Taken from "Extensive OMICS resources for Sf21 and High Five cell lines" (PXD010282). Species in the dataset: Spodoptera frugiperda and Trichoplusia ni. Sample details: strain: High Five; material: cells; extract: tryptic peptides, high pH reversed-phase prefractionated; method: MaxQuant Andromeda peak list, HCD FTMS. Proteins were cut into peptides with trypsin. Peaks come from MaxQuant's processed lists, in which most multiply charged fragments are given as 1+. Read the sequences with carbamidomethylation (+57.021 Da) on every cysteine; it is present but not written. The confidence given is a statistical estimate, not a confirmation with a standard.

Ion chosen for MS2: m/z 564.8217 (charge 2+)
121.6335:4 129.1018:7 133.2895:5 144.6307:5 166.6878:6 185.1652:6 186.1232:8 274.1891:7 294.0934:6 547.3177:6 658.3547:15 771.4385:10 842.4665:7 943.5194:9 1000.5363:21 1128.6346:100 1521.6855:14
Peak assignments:
186.1232: b2
274.1891: y2
658.3547: y6
771.4385: y7
842.4665: y8
943.5194: y9
1000.5363: y10
1128.6346: precursor
Rank 1: KGTALSPAEVR
Assignment confidence: 0.99
Other candidates: none
Chemical formula: C48H85N15O16 | Calculated mass: 1127.6299 Da | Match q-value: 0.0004 | Source protein: Eukaryotic translation initiation factor 2D (LOC113502877, A0A7E5WI95) | Measured neutral mass: 1127.629 Da | Stretches of unproven order: S6-E9, V10-R11